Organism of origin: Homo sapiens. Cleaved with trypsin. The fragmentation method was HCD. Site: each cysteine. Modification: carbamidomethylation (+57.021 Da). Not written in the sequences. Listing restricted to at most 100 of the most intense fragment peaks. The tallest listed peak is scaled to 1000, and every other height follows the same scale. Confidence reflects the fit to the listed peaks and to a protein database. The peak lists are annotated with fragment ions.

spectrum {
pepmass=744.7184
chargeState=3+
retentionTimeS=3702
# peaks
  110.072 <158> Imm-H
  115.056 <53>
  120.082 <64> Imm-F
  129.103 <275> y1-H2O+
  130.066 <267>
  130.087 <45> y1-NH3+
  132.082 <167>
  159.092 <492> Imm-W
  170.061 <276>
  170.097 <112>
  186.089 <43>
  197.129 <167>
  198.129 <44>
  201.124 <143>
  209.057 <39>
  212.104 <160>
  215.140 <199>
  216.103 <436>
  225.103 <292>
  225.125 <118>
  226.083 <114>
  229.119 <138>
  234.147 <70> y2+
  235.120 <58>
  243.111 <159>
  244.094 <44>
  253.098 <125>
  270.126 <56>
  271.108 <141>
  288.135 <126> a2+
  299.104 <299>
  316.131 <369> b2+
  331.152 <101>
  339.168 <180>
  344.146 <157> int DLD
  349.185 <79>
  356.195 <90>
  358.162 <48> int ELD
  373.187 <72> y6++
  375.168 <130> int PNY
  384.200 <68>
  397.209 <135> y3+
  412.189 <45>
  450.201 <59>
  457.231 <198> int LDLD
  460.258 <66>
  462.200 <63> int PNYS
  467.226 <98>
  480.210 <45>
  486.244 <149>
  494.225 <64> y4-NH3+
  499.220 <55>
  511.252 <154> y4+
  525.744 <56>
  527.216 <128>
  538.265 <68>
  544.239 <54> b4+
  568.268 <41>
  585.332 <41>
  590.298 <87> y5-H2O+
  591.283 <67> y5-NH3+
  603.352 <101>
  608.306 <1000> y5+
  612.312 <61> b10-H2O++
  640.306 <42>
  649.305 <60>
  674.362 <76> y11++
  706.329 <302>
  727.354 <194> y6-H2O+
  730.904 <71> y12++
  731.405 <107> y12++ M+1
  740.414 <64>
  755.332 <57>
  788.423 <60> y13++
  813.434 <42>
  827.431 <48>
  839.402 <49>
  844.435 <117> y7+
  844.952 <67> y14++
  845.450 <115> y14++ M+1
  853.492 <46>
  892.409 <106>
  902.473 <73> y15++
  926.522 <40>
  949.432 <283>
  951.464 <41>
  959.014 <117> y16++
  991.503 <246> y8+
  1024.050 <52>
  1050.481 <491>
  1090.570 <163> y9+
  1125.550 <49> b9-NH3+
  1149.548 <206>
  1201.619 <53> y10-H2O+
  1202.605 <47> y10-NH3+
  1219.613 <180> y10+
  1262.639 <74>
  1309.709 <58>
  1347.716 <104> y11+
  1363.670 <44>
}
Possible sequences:
#1 WELDLDIKEVFVHPNYSK (99%)
PTMs: none
Elemental formula: C105H154N24O30
Calculated mass: 2231.1263 Da
Mass error: +3.2 ppm
Share of listed intensity explained: 44%
Protein: Vitamin K-dependent protein C (PROC, P04070)
Position in protein: 276-293
Protein's organism: Homo sapiens
Order taken from the database: W1-E2, S17-K18